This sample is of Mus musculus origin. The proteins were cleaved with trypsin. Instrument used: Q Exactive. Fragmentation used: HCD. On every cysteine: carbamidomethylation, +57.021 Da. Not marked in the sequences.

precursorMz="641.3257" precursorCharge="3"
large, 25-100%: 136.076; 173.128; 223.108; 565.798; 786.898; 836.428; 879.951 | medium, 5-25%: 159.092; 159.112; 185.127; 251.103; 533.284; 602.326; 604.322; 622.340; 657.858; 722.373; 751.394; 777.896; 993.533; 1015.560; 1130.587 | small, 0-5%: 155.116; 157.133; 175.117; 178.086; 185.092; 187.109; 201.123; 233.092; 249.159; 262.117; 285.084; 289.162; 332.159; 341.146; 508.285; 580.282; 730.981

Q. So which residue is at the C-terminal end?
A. R (arginine).

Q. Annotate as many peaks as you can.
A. 175.117 is y1 +R, 289.162 is y2 +N, 533.284 is y4 +LM, 604.322 is y5 +A, 751.394 is y6 +F, 993.533 is y7 +K(gg), 1130.587 is y8 +H, 565.798 is y8^2+, 622.340 is y9^2+ +I, 657.858 is y10^2+ +A, 722.373 is y11^2+ +E, 786.898 is y12^2+ +E, 836.428 is y13^2+ +V, 879.951 is y14^2+ +S, 251.103 is b2 +YS, 777.896 is y12-H2O^2+, 233.092 is b2-H2O, 332.159 is b3-H2O, 223.108 is a2, 157.133 is internal AI-CO, 159.112 is internal SV-CO, 185.127 is internal AI, 187.109 is internal SV, 136.076 is Imm-Y

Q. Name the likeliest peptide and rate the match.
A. YSVEEAIHK(gg)FALMNR [99%]